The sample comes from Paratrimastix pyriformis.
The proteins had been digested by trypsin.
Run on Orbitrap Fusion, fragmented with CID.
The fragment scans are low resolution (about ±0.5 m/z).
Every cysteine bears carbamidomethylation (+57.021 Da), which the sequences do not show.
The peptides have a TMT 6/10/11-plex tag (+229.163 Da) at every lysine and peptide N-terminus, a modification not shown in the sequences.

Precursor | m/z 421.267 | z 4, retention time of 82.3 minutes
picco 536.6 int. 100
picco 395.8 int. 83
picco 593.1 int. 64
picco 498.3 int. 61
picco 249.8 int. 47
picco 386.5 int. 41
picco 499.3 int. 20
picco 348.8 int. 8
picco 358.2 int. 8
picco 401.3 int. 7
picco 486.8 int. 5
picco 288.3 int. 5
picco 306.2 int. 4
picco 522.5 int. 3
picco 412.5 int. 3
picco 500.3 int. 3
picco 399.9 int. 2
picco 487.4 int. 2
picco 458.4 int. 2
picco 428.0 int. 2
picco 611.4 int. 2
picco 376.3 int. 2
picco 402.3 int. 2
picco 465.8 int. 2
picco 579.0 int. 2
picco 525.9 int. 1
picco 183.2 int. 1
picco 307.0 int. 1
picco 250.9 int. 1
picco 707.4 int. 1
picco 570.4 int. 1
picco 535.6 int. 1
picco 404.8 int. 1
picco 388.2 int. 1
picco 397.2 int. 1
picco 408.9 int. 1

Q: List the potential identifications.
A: GIAVHHAGVLPLLR
Assignment confidence: secure, 99%
Competing matches: none found

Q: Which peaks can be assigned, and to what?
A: b9^2 (536.6), b10^3 (395.8), b10^2 (593.1), y4 (498.3), y4^2 (249.8), y4 M+1 (499.3), y3 (401.3), b8^2 (486.8), y2 (288.3), y5^2 (306.2), y3 M+1 (402.3)

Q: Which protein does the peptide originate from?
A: DExH-box ATP-dependent RNA helicase DExH11 (PAPYR_3810, A0ABQ8UNQ2), residues 778 to 791.

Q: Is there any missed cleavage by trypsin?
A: Missed sites: 0.